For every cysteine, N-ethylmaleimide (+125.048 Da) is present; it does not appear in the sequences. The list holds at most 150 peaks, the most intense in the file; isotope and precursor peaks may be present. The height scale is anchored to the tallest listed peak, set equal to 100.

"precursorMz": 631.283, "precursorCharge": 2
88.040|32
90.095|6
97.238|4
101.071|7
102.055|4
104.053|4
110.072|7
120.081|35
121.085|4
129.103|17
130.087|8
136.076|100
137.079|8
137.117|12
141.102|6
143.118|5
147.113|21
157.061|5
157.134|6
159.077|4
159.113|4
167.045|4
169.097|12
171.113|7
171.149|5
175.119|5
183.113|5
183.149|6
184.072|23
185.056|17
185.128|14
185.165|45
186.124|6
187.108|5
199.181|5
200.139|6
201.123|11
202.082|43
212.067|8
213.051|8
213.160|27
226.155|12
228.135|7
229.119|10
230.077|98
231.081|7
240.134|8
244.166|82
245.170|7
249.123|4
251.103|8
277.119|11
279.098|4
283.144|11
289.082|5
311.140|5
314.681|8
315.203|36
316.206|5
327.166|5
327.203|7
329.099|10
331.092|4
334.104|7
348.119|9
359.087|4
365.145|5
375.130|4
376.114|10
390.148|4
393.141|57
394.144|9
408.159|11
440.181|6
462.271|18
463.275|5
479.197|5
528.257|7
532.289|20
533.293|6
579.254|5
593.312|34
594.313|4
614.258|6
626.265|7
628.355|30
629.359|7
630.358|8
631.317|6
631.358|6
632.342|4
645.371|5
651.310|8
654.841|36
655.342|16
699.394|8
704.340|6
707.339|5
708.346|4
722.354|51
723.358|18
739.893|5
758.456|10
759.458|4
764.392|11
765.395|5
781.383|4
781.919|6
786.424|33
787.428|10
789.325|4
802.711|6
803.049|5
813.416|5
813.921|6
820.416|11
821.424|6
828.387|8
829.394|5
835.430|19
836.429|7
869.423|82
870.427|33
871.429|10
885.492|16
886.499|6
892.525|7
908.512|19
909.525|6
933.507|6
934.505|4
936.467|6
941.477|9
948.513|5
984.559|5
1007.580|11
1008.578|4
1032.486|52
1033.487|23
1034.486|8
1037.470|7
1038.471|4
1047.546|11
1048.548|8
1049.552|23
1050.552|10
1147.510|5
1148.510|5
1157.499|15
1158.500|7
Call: NDYFEMFAPK (very high, 99%)
Monoisotopic mass: 1260.5485 Da; Intensity explained: 55%; Backbone bonds with an ion: 9 of 9
Fragment ions: y1 = 147.113; y2 = 244.166; y3 = 315.203; y4 = 462.271; y5 = 593.312; y6 = 722.354; y7 = 869.423; y8 = 1032.486; y9 = 1147.510; b2 = 230.077; b3 = 393.141; y1-H2O = 129.103; y1-NH3 = 130.087; y2-H2O = 226.155; y6-H2O = 704.340; b2-H2O = 212.067; b2-NH3 = 213.051; b3-H2O = 375.130; b3-NH3 = 376.114; a2 = 202.082; a3 = 365.145; int(AP-CO) = 141.102; int(AP) = 169.097; int(FE-CO) = 249.123; int(DY-CO) = 251.103; int(FE) = 277.119; int(DY) = 279.098; int(YF-CO) = 283.144; int(YF) = 311.140; int(FEM-H2O) = 390.148; int(FEM) = 408.159; int(YFE) = 440.181; int(EMFA) = 479.197; Imm-D = 88.040; Imm-E = 102.055; Imm-M = 104.053; Imm-F = 120.081; Imm-Y = 136.076; Imm-F isotope = 121.085; Imm-Y isotope = 137.079; b2 isotope = 231.081; y2 isotope = 245.170; y3 isotope = 316.206; b3 isotope = 394.144; y4 isotope = 463.275; y5 isotope = 594.313; y6 isotope = 723.358; y7 isotope = 870.427; y7 2nd isotope = 871.429; y8 isotope = 1033.487; y8 2nd isotope = 1034.486; y9 isotope = 1148.510

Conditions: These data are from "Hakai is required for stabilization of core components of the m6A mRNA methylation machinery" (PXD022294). This one is from Drosophila melanogaster. Conditions of this sample: strain: S2R+; material: cells; silac mix: Hakai knockdown (heavy) vs lacZ control knockdown (light), forward. Digest: trypsin. Fragmentation was carried out by HCD, with Q Exactive Plus as the instrument.